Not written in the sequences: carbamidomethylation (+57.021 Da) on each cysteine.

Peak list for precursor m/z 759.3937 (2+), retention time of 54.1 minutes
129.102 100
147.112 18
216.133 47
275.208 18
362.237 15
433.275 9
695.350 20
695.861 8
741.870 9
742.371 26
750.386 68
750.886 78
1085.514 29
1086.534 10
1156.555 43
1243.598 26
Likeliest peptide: QFRGYYQAAASKK [good]
Formula: C69H104N20O19
Monoisotopic mass: 1516.7787 Da
Residues whose order the peaks leave open: Q1-A9
Fragment annotation: y1+ 147.112, y2+ 275.208, y3+ 362.237, y4+ 433.275, b9+ 1085.514, b10+ 1156.555, b11+ 1243.598, y1-H2O+ 129.102, precursor-H2O++ 750.386, precursor-NH3++ 750.886, SK internal 216.133

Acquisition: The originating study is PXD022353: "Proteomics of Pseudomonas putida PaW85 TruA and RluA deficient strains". Biological source: Pseudomonas putida KT2440. Sample details: strain: PaW85 (KT2440 isogenic); material: whole cells; genotype: wild type; medium: M9 glucose + casamino acids; time: mid-log phase. Proteolysis: trypsin. MS/MS acquired on LTQ Orbitrap XL.